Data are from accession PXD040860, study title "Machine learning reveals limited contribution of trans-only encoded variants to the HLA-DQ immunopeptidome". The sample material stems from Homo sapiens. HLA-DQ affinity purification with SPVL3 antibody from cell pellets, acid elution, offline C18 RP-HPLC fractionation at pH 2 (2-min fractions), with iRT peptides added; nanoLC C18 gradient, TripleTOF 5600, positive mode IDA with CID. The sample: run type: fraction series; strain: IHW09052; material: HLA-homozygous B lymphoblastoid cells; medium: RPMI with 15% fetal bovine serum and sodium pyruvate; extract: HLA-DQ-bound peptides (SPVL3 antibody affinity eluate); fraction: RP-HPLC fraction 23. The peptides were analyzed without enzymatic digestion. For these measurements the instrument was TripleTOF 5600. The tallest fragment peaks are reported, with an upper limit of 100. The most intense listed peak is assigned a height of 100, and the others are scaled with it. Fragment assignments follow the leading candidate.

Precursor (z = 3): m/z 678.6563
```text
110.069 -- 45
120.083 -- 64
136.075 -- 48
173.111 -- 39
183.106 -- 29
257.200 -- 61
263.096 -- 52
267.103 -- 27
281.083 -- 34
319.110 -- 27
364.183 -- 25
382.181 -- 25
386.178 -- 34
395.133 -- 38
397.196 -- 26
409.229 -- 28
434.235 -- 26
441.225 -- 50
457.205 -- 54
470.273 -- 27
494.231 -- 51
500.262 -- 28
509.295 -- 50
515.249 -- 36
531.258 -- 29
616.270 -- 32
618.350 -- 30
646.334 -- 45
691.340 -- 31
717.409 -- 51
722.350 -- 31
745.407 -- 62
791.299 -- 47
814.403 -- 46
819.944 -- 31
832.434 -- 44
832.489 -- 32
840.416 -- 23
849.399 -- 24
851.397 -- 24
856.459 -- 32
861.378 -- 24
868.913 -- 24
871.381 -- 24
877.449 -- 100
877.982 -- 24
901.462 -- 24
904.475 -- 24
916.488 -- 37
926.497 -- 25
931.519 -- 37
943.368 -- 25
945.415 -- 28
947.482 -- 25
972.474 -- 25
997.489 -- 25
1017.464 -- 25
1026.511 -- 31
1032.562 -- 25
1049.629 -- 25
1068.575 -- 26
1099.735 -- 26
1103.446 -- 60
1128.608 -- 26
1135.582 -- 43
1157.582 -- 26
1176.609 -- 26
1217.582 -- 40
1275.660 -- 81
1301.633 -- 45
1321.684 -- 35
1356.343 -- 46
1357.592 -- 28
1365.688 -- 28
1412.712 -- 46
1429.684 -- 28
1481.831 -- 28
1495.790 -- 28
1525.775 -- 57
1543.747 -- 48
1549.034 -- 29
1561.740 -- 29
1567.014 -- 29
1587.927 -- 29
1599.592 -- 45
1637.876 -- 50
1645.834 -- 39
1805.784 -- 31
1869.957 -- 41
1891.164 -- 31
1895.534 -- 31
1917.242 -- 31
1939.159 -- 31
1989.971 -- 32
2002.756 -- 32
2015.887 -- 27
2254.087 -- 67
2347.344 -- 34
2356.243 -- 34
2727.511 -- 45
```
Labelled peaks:
y2+	281.083
y9+	1103.446
b3+	386.178
b5+	646.334
b6+	745.407
b7+	832.434
b8+	931.519
b9+	1032.562
b11+	1275.660
b12+	1412.712
b13+	1525.775
b14++	819.944
b15++	877.449
a6+	717.409
imm H	110.069
imm F	120.083
Candidate sequences:
1. NDRIFVSVTNEHLIDM[Oxidation]D (99%)
Calculated mass: 2032.9524 Da; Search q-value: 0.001; Protein match: Tumor necrosis factor ligand superfamily member 10 (TNFSF10, P50591); Residues: 253-269; Measured neutral mass: 2032.947 Da